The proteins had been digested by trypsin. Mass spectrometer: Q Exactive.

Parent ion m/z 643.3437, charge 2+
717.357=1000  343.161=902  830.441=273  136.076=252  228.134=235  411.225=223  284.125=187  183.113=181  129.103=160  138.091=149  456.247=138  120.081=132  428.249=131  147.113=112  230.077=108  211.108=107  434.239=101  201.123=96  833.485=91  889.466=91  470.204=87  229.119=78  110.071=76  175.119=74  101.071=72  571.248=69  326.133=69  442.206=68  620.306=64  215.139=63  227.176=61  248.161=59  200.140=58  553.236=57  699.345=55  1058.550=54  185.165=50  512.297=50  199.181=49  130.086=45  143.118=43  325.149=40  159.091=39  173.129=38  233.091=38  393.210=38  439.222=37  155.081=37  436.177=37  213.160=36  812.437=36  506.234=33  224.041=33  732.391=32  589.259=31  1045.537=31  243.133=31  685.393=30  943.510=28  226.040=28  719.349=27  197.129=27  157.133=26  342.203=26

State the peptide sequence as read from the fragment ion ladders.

The precursor has m/z 643.3437 and charge 2+, which gives a neutral mass of 1284.673 Da.

y series, C-terminal residue first, counted from water plus a proton (19.018):
y1 147.113: +128.095 = K
y2 248.161: +101.048 = T
y3 434.239: +186.078 = W
y 620.306: +186.067 = a gap (could be W, or A + D, or E + G, in either order)
y 717.357: +97.051 = P
y 830.441: +113.084 = L/I
y 1058.550: +228.109 = a gap (could be D + L/I, or E + V, or M + P, in either order)
Intact peptide (MH+) less the final y ion: 227.13 = a gap (could be A + R, or L/I + N, or Q + V, in either order)

b ions in order from the N-terminus, measured from a proton (1.007):
b2 228.134: +227.127 = a gap (could be A + R, or L/I + N, or Q + V, in either order)
b3 343.161: +115.027 = D
b4 456.247: +113.086 = L/I

Putting the steps together: [gap 227.127]DLLP[gap 186.067]WTK. This is not a full sequence. Leu and Ile weigh the same, so both are written L.

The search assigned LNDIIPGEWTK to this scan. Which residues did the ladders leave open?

227.127 Da is LN, whose residues add up to 227.127.
186.067 Da is GE, whose residues add up to 186.064.
The whole peptide comes to 1284.671 Da, against 1284.673 measured.

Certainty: confident, 99%
Identified fragments:
  129.103 y1-H2O
  130.086 y1-NH3
  147.113 y1
  155.081 PG internal
  159.091 immonium W
  199.181 II-CO internal
  200.140 a2
  201.123 DI-CO internal
  211.108 b2-NH3
  227.176 II internal
  228.134 b2
  229.119 DI internal
  230.077 ND internal
  248.161 y2
  284.125 PGE internal
  325.149 b3-H2O
  326.133 b3-NH3
  342.203 DII internal
  343.161 b3
  428.249 a4
  434.239 y3
  439.222 b4-NH3
  456.247 b4
  470.204 PGEW internal
  571.248 PGEWT internal
  620.306 y5
  699.345 y6-H2O
  717.357 y6
  812.437 y7-H2O
  830.441 y7
  1058.550 y9